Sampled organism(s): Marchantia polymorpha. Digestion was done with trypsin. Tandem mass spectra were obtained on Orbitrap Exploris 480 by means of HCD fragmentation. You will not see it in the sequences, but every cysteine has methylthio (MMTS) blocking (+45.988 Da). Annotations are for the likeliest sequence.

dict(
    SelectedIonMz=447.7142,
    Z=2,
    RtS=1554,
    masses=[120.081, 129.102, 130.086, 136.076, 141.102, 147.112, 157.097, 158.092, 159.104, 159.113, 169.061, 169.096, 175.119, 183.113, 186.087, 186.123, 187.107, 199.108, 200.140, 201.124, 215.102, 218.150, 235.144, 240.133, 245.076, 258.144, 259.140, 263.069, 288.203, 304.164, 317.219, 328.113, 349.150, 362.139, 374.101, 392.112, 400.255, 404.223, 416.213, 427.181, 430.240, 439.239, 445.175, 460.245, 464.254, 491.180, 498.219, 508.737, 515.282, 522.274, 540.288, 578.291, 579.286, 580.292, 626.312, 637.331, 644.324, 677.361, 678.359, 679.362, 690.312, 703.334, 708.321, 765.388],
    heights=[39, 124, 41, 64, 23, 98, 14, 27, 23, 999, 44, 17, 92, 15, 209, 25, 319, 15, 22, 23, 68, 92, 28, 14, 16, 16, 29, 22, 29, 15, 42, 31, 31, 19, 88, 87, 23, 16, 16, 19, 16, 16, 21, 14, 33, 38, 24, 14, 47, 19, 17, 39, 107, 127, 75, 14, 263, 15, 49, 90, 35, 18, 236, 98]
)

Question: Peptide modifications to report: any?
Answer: Yes, the peptide has oxidation on M5.

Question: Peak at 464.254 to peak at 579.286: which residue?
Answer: Subtraction gives 115.032, which matches the residue mass of aspartate (D) (115.027).

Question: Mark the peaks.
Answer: a2 at 159.113 | b2 at 187.107 | y6-CH4SO at 644.324 | y6 at 708.321 | y1-H2O at 129.102 | y5 at 579.286 | y1 at 147.112 | y2 at 218.150 | int. EDM(ox)-H2O at 374.101 | int. EDM(ox) at 392.112 | y5-CH4SO at 515.282 | y3 at 317.219 | y1-NH3 at 130.086 | int. VEDM(ox) at 491.180 | y6-H2O at 690.312 | y4 at 464.254 | y4-CH4SO at 400.255 | y2-NH3 at 201.124 | y2-H2O at 200.140 | int. DM(ox) at 263.069 | int. DM(ox)V at 362.139 | b2-H2O at 169.096 | int. ED at 245.076

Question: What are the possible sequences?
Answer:
  SVEDM(ox)VAK: 0.99

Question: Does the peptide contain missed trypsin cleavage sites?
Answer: None.

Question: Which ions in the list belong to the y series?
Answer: y1, y2, y3, y4, y5 and y6.

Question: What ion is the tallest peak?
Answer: Peak at m/z 159.113, assigned a2: the first 2 residues (SV), charge 1+, minus CO.